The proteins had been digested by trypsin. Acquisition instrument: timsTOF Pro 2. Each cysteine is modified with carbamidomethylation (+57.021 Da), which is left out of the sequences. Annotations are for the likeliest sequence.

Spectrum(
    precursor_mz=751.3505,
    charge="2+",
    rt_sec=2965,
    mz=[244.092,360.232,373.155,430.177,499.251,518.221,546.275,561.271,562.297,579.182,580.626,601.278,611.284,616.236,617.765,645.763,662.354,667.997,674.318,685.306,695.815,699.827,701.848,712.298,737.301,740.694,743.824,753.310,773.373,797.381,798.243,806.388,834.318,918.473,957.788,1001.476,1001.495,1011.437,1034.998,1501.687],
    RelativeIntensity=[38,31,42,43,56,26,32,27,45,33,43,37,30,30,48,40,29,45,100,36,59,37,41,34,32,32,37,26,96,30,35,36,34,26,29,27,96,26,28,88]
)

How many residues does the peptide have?
The peptide has 13 residues.

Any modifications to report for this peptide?
No.

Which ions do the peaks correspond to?
674.318 is y(6), 773.373 is y(7) +V, 1001.495 is y(9) +DL, 244.092 is b(2) +DQ, 430.177 is b(3) +W, 616.236 is b(5) +AD, 712.298 is b(6)-NH3, 1501.687 is p

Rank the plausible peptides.
DQWADLVEDTPGR
Certainty: high

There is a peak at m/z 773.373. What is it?
Peak m/z 773.373 -> y(7): the last 7 residues (VEDTPGR), charge 1+.

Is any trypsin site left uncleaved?
None present.